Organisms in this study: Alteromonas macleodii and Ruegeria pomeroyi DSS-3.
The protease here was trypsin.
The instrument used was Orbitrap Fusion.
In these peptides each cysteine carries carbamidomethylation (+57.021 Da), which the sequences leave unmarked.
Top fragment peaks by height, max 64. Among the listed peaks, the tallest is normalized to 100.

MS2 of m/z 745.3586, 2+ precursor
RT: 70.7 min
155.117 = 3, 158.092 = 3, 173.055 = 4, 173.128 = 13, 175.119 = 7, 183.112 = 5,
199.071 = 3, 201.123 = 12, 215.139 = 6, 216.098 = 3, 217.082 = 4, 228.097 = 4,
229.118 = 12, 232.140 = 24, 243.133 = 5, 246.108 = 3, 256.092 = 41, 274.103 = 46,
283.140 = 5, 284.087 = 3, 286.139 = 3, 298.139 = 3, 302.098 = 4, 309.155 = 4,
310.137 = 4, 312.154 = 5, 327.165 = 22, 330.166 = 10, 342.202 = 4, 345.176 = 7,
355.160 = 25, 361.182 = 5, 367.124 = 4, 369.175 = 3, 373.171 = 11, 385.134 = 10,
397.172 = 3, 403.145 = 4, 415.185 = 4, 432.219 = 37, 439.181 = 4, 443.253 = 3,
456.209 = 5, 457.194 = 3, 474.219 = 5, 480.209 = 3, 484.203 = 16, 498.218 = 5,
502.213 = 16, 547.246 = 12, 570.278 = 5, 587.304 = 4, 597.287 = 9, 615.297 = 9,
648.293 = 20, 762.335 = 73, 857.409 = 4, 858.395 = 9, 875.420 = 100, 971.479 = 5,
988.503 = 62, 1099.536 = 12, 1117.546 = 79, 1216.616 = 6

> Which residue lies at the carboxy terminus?
Arginine, written R.

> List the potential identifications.
GDTVEIINTDAEGR
Confidence in the match: very high
Competing matches: nothing close

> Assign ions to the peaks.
{"175.119": "y1", "232.140": "y2", "361.182": "y3", "432.219": "y4", "547.246": "y5", "648.293": "y6", "762.335": "y7", "875.420": "y8", "988.503": "y9", "1117.546": "y10", "1216.616": "y11", "173.055": "b2", "274.103": "b3", "373.171": "b4", "502.213": "b5", "615.297": "b6", "158.092": "y1-NH3", "857.409": "y8-H2O", "858.395": "y8-NH3", "971.479": "y9-NH3", "1099.536": "y10-H2O", "256.092": "b3-H2O", "355.160": "b4-H2O", "484.203": "b5-H2O", "597.287": "b6-H2O", "246.108": "a3", "345.176": "a4", "474.219": "a5", "587.304": "a6", "173.128": "int(TV-CO)", "183.112": "int(TV-H2O)", "199.071": "int(DT-H2O)", "201.123": "int(TV)", "215.139": "int(EI-CO)", "216.098": "int(NT)", "217.082": "int(DT)", "229.118": "int(VE)", "243.133": "int(EI)", "312.154": "int(TVE-H2O)", "330.166": "int(TVE)", "342.202": "int(VEI)"}

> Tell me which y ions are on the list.
y1, y2, y3, y4, y5, y6, y7, y8, y9, y10 and y11.